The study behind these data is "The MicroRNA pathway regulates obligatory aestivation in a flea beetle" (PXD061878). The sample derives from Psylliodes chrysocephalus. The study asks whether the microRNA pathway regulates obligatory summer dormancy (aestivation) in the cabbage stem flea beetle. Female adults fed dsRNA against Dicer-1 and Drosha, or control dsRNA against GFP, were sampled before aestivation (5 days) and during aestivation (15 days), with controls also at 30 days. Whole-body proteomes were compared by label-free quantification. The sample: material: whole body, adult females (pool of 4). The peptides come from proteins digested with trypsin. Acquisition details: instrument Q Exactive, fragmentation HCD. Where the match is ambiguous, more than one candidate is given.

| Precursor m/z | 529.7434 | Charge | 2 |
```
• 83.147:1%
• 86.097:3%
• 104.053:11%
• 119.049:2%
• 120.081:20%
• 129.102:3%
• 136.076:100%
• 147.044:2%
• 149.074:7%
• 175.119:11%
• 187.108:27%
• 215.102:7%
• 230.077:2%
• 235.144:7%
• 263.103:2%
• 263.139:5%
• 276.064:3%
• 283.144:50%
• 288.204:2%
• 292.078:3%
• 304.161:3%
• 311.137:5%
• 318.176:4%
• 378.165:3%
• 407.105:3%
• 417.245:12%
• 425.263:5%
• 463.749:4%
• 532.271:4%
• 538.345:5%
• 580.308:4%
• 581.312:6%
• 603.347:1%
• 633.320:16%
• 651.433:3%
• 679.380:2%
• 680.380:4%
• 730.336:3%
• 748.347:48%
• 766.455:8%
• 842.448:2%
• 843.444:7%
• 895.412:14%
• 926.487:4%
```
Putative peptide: YFDTDLER (confidence 99%)
PTMs: none | Formula: C47H67N11O17 | Precursor error: +0.6 ppm | Cleavages seen: 7 of 7 | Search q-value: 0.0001 | Protein match: Calcium-transporting ATPase (PSYICH_LOCUS15424, A0A9P0DBF1) | Protein's organism: Psylliodes chrysocephalus
Fragment ions:
```
• 83.147:1% unassigned
• 86.097:3% Imm-L/I
• 104.053:11% unassigned
• 119.049:2% unassigned
• 120.081:20% Imm-F
• 129.102:3% unassigned
• 136.076:100% Imm-Y
• 147.044:2% unassigned
• 149.074:7% unassigned
• 175.119:11% y1
• 187.108:27% unassigned
• 215.102:7% unassigned
• 230.077:2% unassigned
• 235.144:7% unassigned
• 263.103:2% internal FD
• 263.139:5% unassigned
• 276.064:3% unassigned
• 283.144:50% a2
• 288.204:2% unassigned
• 292.078:3% unassigned
• 304.161:3% y2
• 311.137:5% b2
• 318.176:4% unassigned
• 378.165:3% unassigned
• 407.105:3% unassigned
• 417.245:12% y3
• 425.263:5% unassigned
• 463.749:4% unassigned
• 532.271:4% y4
• 538.345:5% unassigned
• 580.308:4% unassigned
• 581.312:6% unassigned
• 603.347:1% unassigned
• 633.320:16% y5
• 651.433:3% unassigned
• 679.380:2% unassigned
• 680.380:4% unassigned
• 730.336:3% y6-18
• 748.347:48% y6
• 766.455:8% unassigned
• 842.448:2% unassigned
• 843.444:7% unassigned
• 895.412:14% y7
• 926.487:4% unassigned
```
Probably mixed in: DVYVYVGNK (2+), giving b2 (215.102); y3 (318.176); b3 (378.165); y5 (580.308); y6 (679.380)